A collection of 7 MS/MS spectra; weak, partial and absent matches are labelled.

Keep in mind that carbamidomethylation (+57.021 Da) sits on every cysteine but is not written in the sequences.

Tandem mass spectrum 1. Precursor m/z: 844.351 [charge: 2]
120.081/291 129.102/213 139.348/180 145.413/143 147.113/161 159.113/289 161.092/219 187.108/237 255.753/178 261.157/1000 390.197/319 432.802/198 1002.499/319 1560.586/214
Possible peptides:
#1 KPICM[Oxidation]DCM[Oxidation]MVGGEK | less likely, 25%
#2 KPICM[Oxidation]DCMM[Oxidation]VGGEK | less likely, 20%
#3 KPICMDCM[Oxidation]M[Oxidation]VGGEK | less likely, 15%
#4 anything else | about even, 40%
Explained peaks, assuming the first: 147.113 [y1 +K], 390.197 [y4 +GGE], 129.102 [y1-H2O]

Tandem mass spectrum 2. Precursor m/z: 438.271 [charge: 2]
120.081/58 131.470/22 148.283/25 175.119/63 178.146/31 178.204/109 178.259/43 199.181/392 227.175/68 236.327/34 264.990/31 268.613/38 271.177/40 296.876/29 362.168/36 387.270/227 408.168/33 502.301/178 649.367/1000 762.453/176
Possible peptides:
#1 LLFDVLR | highly likely, 90%
Explained peaks: 175.119 [y1 +R], 387.270 [y3 +VL], 502.301 [y4 +D], 649.367 [y5 +F], 762.453 [y6 +L], 227.175 [b2 +LL], 271.177 [y2-NH3], 199.181 [a2], 362.168 [int FDV], 120.081 [immonium F]

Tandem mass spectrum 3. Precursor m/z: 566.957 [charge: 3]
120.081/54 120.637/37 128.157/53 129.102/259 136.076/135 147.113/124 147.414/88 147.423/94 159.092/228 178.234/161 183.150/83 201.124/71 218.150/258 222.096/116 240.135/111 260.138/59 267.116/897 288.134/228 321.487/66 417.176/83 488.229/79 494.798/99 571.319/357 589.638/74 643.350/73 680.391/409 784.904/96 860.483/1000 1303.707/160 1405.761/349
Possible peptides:
#1 MYTWEKPFADLVAK | highly likely, 90%
Explained peaks: 147.113 [y1 +K], 218.150 [y2 +A], 860.483 [y8], 494.798 [y9²⁺ +K], 1303.707 [y11 +WE], 129.102 [y1-H2O], 201.124 [y2-NH3], 643.350 [y11-H2O²⁺], 267.116 [a2], 260.138 [int TW-CO], 288.134 [int TW], 417.176 [int TWE], 120.081 [immonium F], 136.076 [immonium Y], 159.092 [immonium W]

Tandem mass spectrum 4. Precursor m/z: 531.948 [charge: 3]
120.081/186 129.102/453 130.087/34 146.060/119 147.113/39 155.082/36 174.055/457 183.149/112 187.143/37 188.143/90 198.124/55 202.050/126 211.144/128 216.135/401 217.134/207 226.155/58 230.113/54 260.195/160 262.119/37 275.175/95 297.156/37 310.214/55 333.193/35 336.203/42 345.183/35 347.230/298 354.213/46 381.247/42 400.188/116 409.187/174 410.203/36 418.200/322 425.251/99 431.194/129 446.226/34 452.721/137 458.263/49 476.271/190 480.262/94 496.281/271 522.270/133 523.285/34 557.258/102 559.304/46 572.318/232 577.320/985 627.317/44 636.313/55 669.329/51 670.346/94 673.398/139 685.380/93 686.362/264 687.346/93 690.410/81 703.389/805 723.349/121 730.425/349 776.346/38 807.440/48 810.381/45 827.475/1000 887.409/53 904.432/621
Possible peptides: unknown

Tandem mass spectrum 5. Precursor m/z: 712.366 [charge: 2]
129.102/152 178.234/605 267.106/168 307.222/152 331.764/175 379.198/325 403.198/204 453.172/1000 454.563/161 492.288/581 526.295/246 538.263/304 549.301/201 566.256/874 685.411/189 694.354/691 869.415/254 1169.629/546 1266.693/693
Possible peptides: no reliable match

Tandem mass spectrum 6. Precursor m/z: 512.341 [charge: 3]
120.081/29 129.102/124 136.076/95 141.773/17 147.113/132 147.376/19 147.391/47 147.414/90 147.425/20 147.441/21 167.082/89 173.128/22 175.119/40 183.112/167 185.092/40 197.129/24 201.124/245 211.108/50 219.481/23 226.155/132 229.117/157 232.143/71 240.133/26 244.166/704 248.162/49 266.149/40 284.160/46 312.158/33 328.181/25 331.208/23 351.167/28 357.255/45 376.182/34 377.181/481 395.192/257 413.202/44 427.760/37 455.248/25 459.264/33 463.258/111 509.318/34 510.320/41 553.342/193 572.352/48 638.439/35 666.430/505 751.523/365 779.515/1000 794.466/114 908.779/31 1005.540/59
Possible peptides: unidentified

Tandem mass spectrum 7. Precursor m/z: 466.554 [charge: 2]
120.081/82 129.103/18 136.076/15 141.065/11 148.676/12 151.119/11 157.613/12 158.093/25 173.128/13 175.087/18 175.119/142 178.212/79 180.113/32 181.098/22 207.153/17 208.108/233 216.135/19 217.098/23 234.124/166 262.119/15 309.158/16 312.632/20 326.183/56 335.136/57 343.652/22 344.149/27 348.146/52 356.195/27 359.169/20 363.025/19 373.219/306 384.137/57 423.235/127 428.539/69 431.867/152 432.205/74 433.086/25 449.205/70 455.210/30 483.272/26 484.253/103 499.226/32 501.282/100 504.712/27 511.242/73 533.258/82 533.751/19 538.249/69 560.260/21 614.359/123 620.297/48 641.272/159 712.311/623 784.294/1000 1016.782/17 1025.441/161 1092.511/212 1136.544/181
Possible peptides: no reliable match

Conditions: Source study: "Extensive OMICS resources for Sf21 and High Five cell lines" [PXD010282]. Species listed for the study: Spodoptera frugiperda and Trichoplusia ni. Proteins were digested with trypsin. Fragment m/z values are singly charged equivalents where a charge could be assigned, and as recorded otherwise.